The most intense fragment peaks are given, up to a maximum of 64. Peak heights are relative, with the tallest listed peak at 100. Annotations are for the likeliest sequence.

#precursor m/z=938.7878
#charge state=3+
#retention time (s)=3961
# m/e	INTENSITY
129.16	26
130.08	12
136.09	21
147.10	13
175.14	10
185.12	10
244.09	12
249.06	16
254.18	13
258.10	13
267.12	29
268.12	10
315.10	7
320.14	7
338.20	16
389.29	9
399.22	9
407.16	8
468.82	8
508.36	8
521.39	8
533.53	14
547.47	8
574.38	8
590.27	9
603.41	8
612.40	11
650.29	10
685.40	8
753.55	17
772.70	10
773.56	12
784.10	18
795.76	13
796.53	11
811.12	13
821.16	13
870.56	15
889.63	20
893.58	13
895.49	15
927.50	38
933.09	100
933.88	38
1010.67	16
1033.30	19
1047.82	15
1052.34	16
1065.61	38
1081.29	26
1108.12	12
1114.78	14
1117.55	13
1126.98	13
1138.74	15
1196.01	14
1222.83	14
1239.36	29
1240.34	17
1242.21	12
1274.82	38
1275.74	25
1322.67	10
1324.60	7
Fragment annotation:
- y(1)-H2O, 129.16
- immonium Y, 136.09
- y(1), 147.10
- b(2)-H2O, 249.06
- y(2)-H2O, 258.10
- b(2), 267.12
- b(3)-H2O, 320.14
- b(3), 338.20
- y(3), 389.29
- b(4)-H2O, 407.16
- y(9) 2+, 533.53
- y(5), 574.38
- b(11) 2+, 612.40
- b(6)-H2O, 650.29
- y(6)-H2O, 685.40
- y(16) 2+, 889.63
- precursor-H2O 3+, 933.09
- y(9), 1065.61
- y(20) 2+, 1138.74
- y(21) 2+, 1196.01
- y(22) 2+, 1239.36
- y(23) 2+, 1274.82
- b(12), 1322.67
Interpretation: EHASNEQQLDAVNEAIKAYEGQIEK
Confidence: 99%
Runners-up: -
Formula: C119H188N34O45
Bond coverage: 11 of 24
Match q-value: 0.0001
Measured neutral mass: 2813.342 Da
Stretches of unproven order: E1-H2, E6-L9, D10-A11, N13-I16, K17-E20, G21-Q22, I23-E24

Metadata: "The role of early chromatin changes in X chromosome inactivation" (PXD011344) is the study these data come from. In terms of species, the sample is from Mus musculus. Protein cleavage by trypsin. Acquisition details: instrument Orbitrap Fusion, fragmentation HCD. Low-resolution MS/MS; allow 0.5 m/z on fragment masses.